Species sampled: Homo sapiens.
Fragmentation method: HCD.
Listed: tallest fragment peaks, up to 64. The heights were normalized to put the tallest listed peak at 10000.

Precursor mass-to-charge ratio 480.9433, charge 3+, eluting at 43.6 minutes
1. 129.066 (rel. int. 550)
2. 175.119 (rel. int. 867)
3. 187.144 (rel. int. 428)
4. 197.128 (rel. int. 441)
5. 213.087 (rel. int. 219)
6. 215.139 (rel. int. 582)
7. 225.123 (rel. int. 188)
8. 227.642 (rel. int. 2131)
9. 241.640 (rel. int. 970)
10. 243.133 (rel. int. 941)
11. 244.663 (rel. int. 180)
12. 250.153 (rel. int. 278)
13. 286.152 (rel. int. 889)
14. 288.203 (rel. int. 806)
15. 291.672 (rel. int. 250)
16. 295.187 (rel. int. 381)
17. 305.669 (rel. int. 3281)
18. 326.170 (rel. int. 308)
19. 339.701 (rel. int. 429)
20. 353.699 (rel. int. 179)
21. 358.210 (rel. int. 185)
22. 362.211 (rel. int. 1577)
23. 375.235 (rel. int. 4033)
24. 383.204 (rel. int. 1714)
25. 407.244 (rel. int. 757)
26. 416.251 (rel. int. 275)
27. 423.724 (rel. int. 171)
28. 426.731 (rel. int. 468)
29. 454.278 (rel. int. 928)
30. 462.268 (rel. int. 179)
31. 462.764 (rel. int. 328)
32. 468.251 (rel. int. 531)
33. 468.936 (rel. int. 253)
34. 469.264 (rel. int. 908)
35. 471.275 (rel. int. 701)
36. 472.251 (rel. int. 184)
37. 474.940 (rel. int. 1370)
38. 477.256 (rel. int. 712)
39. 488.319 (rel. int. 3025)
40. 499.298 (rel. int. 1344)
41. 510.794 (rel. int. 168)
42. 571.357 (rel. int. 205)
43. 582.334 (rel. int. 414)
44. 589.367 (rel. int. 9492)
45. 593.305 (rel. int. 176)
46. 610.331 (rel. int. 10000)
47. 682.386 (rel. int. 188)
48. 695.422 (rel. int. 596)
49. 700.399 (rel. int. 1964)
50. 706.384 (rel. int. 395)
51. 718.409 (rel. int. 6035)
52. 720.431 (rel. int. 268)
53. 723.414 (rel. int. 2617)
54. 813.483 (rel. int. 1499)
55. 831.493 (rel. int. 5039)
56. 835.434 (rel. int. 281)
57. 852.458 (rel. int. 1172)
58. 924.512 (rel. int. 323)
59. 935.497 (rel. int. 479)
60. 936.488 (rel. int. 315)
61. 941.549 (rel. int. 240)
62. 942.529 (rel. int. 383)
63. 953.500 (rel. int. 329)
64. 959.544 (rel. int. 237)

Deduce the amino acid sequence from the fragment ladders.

Neutral mass 1439.808 Da (precursor m/z 480.9433, 3+).

Start at 19.018 (water plus a proton) and follow the y series from the C-terminus:
y1 175.119: +156.101 = R
y2 288.203: +113.084 = L/I
y3 375.235: +87.032 = S
y4 488.319: +113.084 = L/I
y5 589.367: +101.048 = T
y6 718.409: +129.042 = E
y7 831.493: +113.084 = L/I
y8 959.544: +128.051 = Q
From the last y ion to the intact peptide (MH+): 481.27 = a stretch of undetermined residues

Starting from a proton (1.007), the b series reads from the N-terminus:
b2 286.152: +285.145 = a gap that may be E + R, or V + W (this step gives no order)
b3 383.204: +97.052 = P
b5 610.331: +227.127 = a gap that may be A + R, or L/I + N, or Q + V (this step gives no order)
b6 723.414: +113.083 = L/I
b7 852.458: +129.044 = E
b8 953.500: +101.042 = T

From b 383.204, y 959.544 and the neutral mass: 99.07 = V

Sequence with mass gaps: {285.145}PVQLETLSLR. L is written for L/I.

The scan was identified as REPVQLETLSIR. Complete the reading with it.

- RE: calculated 285.144, observed 285.145
Its calculated mass is 1439.810 Da, and the precursor gives 1439.808.

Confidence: 99%
Peak labels: b5 = 610.331, y5 = 589.367, y6 = 718.409, y7 = 831.493, y3 = 375.235, b5++ = 305.669, y4 = 488.319, b6 = 723.414, y6-H2O = 700.399, b3 = 383.204, b6++ = 362.211, y7-H2O = 813.483, prec-H2O+++ = 474.940, b7 = 852.458, b4++ = 241.640, int LE = 243.133, b2 = 286.152, y1 = 175.119, y2 = 288.203, y7-H2O++ = 407.244, b8++ = 477.256, y8-H2O++ = 471.275, a6 = 695.422, int TL = 215.139, b8-H2O++ = 468.251, b8-H2O = 935.497, b7++ = 426.731, int PV = 197.128, int TL-CO = 187.144, a5 = 582.334, b6-NH3 = 706.384, y8-NH3 = 942.529, y5++ = 295.187, b8 = 953.500, int EPV = 326.170, b7-NH3 = 835.434, y7++ = 416.251, y8-H2O = 941.549, y8 = 959.544, y5-H2O = 571.357, int LE-H2O = 225.123, y3-NH3 = 358.210, y4++ = 244.663, b6-NH3++ = 353.699, b5-NH3 = 593.305